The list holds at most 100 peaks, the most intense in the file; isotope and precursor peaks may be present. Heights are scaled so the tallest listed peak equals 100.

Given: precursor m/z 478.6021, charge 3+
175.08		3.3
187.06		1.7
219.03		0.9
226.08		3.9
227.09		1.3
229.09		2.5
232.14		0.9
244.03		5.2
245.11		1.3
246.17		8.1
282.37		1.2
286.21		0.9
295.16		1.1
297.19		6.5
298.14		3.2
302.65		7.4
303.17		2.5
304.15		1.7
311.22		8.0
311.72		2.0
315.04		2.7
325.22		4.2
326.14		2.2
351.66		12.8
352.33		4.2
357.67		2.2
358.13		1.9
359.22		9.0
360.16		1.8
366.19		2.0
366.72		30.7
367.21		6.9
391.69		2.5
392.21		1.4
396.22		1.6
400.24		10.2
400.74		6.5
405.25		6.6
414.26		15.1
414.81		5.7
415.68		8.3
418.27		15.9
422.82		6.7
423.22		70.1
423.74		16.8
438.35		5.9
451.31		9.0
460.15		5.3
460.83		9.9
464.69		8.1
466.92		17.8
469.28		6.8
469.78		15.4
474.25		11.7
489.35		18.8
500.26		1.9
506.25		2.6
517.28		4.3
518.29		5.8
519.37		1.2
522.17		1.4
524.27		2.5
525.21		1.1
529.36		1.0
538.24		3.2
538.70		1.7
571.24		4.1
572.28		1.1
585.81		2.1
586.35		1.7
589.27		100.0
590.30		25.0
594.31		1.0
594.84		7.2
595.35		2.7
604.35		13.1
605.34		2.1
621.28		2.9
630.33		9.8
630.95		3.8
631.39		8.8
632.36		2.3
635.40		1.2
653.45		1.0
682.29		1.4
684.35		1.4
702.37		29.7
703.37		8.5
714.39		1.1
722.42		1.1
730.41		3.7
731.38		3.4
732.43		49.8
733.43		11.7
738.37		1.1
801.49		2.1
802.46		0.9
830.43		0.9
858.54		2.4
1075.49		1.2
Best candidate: [TMTpro]-LADQLDDLAR
Confidence: very high
PTMs: a TMTpro tag on the N-terminus | Molecular formula: C55[13C]7H105N15[15N]2O21 | Mass error: -0.1 ppm | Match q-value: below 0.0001 | From protein: Aminopeptidase N (KY5_1979c, A0A291Q691) | Position in protein: 818-827 | Observed mass: 1432.784 Da | Order not fixed by the main ion series: none
Peak assignments: y1 at 175.08; y2-NH3 at 229.09; y2 at 246.17; y6^2+ at 351.66; y3 at 359.22; y3 M+1 at 360.16; b4^2+ at 366.72; b5-H2O^2+ at 414.26; y7^2+ at 415.68; b1 at 418.27; b5^2+ at 423.22; y8-NH3^2+ or y8-H2O^2+ at 464.69; y4 at 474.25; b2 at 489.35; b7^2+ at 538.24; y5-H2O at 571.24; y5-H2O M+1 at 572.28; b8-H2O^2+ at 585.81; y5 at 589.27; y5 M+1 at 590.30; b8^2+ at 594.84; b3 at 604.35; b3 M+1 at 605.34; b9-H2O^2+ at 621.28; b9^2+ at 630.33; y6 at 702.37; y6 M+1 at 703.37; b4 at 732.43; b4 M+1 at 733.43; y7 at 830.43

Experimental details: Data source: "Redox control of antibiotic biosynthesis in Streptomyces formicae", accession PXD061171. Sample: Streptomyces formicae. Sample details: material: whole-cell biomass; medium: SFM agar; time: 5 days growth. The digest was prepared with trypsin. The mass spectrometer used was Orbitrap Eclipse, with CID as the fragmentation method. Fragment masses are of low resolution, good to about 0.5 m/z.